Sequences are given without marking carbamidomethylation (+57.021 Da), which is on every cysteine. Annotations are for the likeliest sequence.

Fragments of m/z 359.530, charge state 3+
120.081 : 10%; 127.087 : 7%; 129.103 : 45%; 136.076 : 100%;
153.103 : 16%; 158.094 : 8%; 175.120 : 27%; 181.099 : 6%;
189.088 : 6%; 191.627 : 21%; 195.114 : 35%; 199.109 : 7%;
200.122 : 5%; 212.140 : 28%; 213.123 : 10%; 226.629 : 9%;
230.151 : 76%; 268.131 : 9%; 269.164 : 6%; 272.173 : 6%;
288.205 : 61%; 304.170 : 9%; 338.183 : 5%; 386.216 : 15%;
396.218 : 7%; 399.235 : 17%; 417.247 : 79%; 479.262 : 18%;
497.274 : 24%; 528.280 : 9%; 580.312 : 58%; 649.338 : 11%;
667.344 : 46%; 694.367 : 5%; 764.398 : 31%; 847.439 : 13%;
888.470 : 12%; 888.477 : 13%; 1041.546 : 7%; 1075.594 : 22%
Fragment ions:
120.08: F immonium
158.09: y1-NH3
175.12: y1
200.12: y3-H2O 2+
288.21: y2
304.17: b3
399.24: b4-H2O
417.25: b4
528.28: b5-H2O
Top candidate: VFGLENELR
Match confidence: fairly high, 95%
Share of listed intensity explained: 25%
Backbone bonds with an ion: 4 of 8
From protein: Coiled-coil domain-containing protein 77 (CCDC77, Q9BR77)
Protein positions: 478-486
Measured neutral mass: 1075.568 Da
Order not fixed by the main ion series: V1-G3, E5-E7

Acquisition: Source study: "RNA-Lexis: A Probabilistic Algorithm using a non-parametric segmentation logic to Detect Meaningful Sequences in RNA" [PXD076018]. Derived from Homo sapiens. Digestion enzyme: trypsin. Measured on Orbitrap Exploris 480. Fragment m/z values are singly charged equivalents where a charge could be assigned, and as recorded otherwise.